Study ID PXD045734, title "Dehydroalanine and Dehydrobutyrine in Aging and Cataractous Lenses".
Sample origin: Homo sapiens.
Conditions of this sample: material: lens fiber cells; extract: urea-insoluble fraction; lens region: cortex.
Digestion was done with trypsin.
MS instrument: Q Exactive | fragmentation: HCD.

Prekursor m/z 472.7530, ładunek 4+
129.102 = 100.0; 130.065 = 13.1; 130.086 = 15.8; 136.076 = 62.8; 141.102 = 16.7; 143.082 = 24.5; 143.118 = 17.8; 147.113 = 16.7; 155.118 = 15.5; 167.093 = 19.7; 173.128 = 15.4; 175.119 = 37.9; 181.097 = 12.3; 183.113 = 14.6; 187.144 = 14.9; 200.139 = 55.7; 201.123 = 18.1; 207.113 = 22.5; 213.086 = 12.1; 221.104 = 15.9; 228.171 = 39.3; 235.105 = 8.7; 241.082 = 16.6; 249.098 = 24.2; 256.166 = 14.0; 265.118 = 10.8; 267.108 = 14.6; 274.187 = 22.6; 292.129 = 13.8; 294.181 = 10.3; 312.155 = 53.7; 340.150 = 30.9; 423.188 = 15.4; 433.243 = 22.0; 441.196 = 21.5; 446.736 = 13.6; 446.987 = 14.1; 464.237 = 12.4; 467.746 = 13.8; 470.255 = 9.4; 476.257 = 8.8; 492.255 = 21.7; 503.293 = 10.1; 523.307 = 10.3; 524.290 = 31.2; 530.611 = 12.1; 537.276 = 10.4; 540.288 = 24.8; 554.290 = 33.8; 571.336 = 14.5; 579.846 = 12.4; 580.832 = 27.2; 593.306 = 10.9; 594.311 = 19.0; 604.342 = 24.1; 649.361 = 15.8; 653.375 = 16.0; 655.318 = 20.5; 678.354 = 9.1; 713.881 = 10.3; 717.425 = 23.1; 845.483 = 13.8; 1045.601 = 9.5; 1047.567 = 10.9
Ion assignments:
175.119: y(1) +R
274.187: y(2) +V
540.288: y(4) +HE
653.375: y(5) +L
467.746: y(7)^2+ +SH[+57.0215]
1047.567: y(8) +L
524.290: y(8)^2+
580.832: y(9)^2+ +I
649.361: y(10)^2+ +H
433.243: y(10)^3+
713.881: y(11)^2+ +E
476.257: y(11)^3+
530.611: y(12)^3+ +Y
554.290: y(13)^3+ +A
200.139: a(2)
136.076: imm(Y)
Candidate sequences:
1) NIAYEHILSH[+57.0215]LHEVR - 75%
2) something unlisted - 25%